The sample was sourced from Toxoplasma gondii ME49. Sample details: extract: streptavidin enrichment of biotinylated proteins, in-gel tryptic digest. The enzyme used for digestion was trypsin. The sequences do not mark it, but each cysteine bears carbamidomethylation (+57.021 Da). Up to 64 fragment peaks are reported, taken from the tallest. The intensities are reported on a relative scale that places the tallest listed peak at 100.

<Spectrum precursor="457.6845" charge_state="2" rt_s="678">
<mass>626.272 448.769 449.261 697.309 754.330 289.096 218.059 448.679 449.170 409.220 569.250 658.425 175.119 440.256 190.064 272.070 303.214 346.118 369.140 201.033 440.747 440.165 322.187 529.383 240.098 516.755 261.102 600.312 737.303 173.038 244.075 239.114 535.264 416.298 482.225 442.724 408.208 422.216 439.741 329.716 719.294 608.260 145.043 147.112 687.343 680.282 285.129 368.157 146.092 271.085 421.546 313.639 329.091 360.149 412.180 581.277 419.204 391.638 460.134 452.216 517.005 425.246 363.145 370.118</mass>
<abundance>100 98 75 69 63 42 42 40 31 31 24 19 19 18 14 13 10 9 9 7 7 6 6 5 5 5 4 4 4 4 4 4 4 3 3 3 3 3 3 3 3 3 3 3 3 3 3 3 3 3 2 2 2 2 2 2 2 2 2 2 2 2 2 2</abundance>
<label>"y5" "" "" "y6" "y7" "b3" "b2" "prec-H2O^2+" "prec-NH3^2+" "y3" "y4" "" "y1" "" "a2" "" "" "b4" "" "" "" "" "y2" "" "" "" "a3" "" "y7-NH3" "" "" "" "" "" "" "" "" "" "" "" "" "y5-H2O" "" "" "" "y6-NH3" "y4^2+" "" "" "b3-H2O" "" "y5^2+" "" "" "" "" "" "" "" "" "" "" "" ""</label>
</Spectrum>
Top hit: CGAGCSFR
Est. probability: 0.99
Molecular formula: C35H55N13O12S2
Calculated mass: 913.3535 Da
Precursor mass error: +1.1 ppm
Bonds covered: 7 of 7
Protein: asparagine--tRNA ligase (TGME49_270510, S8EYC0)
Observed mass: 913.354 Da